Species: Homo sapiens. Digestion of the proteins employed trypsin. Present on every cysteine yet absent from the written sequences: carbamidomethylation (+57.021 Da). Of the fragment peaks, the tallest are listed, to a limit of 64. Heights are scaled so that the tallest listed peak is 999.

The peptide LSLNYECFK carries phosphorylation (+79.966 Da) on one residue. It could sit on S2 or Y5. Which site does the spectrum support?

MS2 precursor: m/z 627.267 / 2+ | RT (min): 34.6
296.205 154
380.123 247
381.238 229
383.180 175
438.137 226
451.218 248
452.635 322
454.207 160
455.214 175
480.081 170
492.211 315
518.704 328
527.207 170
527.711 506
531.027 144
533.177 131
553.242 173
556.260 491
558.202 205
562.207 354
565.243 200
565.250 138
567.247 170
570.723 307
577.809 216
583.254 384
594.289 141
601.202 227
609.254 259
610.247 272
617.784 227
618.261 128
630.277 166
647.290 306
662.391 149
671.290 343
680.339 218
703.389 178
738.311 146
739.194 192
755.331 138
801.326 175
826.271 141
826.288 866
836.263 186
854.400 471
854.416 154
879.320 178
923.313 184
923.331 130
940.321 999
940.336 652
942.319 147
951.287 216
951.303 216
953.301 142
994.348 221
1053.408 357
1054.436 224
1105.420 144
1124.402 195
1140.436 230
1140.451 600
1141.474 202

A fit to y5 at 826.288, y6 at 940.321 and y7 at 1053.408 is obtained with Y5 and not with S2. The modification lies on Y5, hence LSLNY[Phospho]ECFK.

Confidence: 0.99
Peak identities: [(940.321, "y6"), (826.288, "y5"), (583.254, "y4"), (1053.408, "y7"), (562.207, "y8-NH3^2+"), (570.723, "y8^2+"), (1140.436, "y8"), (565.243, "y4-H2O"), (527.207, "y7^2+"), (454.207, "y3"), (618.261, "precursor-H2O^2+")]